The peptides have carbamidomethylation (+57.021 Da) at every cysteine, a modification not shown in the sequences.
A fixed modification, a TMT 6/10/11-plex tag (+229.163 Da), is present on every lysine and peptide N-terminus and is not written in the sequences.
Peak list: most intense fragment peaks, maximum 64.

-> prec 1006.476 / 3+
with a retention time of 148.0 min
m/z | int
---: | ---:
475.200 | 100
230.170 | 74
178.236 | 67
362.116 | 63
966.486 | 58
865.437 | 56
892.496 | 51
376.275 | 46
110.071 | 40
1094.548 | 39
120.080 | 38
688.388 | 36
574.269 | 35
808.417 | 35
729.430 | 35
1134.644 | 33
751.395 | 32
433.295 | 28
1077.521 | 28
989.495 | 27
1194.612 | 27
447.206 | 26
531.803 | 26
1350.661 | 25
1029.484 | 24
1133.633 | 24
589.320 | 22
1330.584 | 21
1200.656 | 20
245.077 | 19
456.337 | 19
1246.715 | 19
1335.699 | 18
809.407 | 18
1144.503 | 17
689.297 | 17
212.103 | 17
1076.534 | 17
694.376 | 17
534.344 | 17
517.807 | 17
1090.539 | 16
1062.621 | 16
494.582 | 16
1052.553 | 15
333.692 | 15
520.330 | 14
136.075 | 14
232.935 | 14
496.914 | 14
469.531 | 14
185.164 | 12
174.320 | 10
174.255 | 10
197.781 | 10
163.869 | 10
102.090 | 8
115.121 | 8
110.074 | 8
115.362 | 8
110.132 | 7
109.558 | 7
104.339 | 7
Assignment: DMLVWDTPYHTVWDCDFSSGK - 99%
Modified residues: only the fixed ones; Bonds covered: 11 of 20; Protein: Acetyl-coenzyme A synthetase (ACSS1, A0ABI7VY41); Protein positions: 142-162; Protein's organism: Felis catus; Order not fixed by the main ion series: D1-L3, W5-D6, P8-Y9, H10-V12, C15-S18
Fragment assignments: 110.07 H immonium; 120.08 F immonium; 136.08 Y immonium; 230.17 intact tag; 376.28 y(1); 433.30 y(2); 520.33 y(3); 589.32 b(3); 688.39 b(4); 989.50 b(6); 1029.48 y(7); 1090.54 b(7); 1144.50 y(8); 1330.58 y(9); 1350.66 b(9)

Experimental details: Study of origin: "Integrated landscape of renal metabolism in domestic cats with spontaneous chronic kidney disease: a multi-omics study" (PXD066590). Source species: Felis catus. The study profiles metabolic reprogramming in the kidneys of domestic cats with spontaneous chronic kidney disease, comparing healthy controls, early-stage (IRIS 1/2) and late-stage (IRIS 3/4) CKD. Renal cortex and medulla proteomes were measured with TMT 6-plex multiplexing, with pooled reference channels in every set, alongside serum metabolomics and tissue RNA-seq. The sample: material: kidney cortex. Enzyme: trypsin. Measurements were performed with Orbitrap Fusion Lumos as the instrument.